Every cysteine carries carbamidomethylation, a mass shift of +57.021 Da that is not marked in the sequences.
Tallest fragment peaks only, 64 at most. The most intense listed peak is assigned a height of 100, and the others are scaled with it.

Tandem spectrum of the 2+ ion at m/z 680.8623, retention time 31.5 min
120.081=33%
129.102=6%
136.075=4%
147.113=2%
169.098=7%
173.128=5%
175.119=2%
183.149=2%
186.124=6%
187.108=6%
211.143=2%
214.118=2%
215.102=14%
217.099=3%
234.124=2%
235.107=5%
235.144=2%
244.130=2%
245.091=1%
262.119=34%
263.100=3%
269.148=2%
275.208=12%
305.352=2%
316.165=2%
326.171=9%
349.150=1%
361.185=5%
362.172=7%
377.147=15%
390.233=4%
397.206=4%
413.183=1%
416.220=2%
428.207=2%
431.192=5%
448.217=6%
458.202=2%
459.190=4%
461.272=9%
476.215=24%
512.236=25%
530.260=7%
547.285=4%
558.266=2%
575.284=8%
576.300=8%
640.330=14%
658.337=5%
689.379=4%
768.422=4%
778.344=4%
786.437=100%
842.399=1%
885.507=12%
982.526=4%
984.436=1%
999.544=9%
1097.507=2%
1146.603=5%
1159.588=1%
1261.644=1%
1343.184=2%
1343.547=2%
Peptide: VDFNVPLDADKK - confident
Modifications: none
Chemical formula: C61H97N15O20
Theoretical neutral mass: 1359.7034 Da
Precursor mass error: +4.9 ppm
Bonds covered: 11 of 11
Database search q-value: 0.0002
Precursor neutral mass: 1359.710 Da
Order not fixed by the main ion series: none
Ions assigned: immonium F (120.081), y(1)-H2O (129.102), y(1) (147.113), int. PL-CO (183.149), int. NV-CO (186.124), a(2) (187.108), int. PL (211.143), int. NV (214.118), b(2) (215.102), int. FN-CO (234.124), int. DK (244.130), int. FN (262.119), y(2) (275.208), int. PLD (326.171), int. FNV (361.185), b(3) (362.172), int. DFN (377.147), y(3) (390.233), int. PLDA (397.206), a(4) (448.217), b(4)-H2O (458.202), b(4)-NH3 (459.190), y(4) (461.272), b(4) (476.215), int. PLDAD (512.236), a(5) (547.285), b(5) (575.284), y(5) (576.300), int. PLDADK (640.330), y(6) (689.379), y(7)-H2O (768.422), y(7) (786.437), y(8) (885.507), y(9)-NH3 (982.526), y(9) (999.544), y(11) (1261.644)

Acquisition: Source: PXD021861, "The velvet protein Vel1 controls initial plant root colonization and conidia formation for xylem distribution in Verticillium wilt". The analysed material came from Verticillium dahliae JR2. Digestion was done with trypsin. Setup: Q Exactive HF, HCD.